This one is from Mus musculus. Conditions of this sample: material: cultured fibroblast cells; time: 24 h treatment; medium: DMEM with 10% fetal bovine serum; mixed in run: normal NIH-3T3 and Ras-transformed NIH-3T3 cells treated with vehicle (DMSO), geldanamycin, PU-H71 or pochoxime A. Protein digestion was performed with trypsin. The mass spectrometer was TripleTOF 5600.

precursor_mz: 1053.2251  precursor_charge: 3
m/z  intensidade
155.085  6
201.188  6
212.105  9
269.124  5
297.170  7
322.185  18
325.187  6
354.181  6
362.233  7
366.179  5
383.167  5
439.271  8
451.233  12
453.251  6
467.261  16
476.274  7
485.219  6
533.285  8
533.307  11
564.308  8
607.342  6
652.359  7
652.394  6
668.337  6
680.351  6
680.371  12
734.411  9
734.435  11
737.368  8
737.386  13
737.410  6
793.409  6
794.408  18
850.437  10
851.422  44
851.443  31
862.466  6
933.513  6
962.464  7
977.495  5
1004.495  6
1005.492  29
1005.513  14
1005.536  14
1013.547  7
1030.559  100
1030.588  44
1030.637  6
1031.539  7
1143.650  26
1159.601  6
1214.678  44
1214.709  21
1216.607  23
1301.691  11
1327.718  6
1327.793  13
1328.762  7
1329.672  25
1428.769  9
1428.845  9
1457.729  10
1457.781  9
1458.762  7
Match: [+304.2054]-GGGGFGGGPGPGGLQSGQTIALPAQGLIEFR
Conf.: 99%
Alternatives: -
Modifications: an iTRAQ 8-plex tag on the N-terminus
Formula: C133[13C]7H221N40[15N]O42
Monoisotopic mass: 3156.6623 Da
Precursor mass error: -2.8 ppm
Explained intensity: 60%
Protein match: Transcriptional regulator protein Pur-beta (Purb, O35295)
Residues: 165-195
Organism: Mus musculus
Neutral mass: 3156.653 Da
Order not fixed by the main ion series: P9-G10, P11-G12, S16-Q18, G26-L27, F30-R31
Fragment assignments: 212.105 -> internal GGP | 269.124 -> internal GGGP | 322.185 -> y2 | 325.187 -> internal PGGL | 362.233 -> b1 | 366.179 -> internal PGPGG | 451.233 -> y3 | 467.261 -> y8^2 | 476.274 -> b3 | 533.307 -> b4 | 564.308 -> y4 | 680.371 -> b5 | 734.411 -> y6 | 737.386 -> b6 | 794.408 -> b7 | 851.422 -> b8 | 862.466 -> y7 | 933.513 -> y8 | 1005.513 -> b10 | 1013.547 -> y9-NH3 | 1030.559 -> y9 | 1143.650 -> y10 | 1159.601 -> b12 | 1214.678 -> y11 | 1216.607 -> b13 | 1301.691 -> a14 | 1327.793 -> y12 | 1329.672 -> b14 | 1428.845 -> y13 | 1457.729 -> b15